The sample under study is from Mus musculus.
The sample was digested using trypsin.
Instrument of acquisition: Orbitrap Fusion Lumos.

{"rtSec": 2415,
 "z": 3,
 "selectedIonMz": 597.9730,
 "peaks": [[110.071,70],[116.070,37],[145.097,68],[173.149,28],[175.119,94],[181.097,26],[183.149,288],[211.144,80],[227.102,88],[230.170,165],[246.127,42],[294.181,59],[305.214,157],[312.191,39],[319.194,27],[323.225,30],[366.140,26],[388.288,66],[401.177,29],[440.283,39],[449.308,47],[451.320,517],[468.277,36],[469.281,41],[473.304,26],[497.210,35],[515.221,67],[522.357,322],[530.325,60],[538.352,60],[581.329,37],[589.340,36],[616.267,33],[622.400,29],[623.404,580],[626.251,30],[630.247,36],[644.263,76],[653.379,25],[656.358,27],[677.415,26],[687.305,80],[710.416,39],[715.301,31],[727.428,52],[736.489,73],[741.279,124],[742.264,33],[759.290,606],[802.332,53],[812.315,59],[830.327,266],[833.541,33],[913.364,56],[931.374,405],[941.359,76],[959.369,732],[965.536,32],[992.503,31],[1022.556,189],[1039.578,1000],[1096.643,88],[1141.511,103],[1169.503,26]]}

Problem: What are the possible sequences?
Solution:
* EDRNEDAEPITAK(+304.21) 99%

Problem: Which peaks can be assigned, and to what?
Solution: [(959.369, "b8"), (759.290, "b6"), (623.404, "y3"), (451.320, "y1"), (931.374, "a8"), (522.357, "y2"), (183.149, "PI-28 internal"), (830.327, "b7"), (305.214, "cleaved tag"), (741.279, "b6-18"), (1141.511, "a10"), (227.102, "EP internal"), (211.144, "PI internal"), (941.359, "b8-18"), (644.263, "b5"), (736.489, "y4"), (515.221, "b4"), (812.315, "b7-18"), (294.181, "PIT-18 internal"), (802.332, "a7"), (312.191, "PIT internal"), (497.210, "b4-18"), (742.264, "b6-17"), (616.267, "a5"), (833.541, "y5"), (626.251, "b5-18"), (401.177, "b3"), (1169.503, "b10")]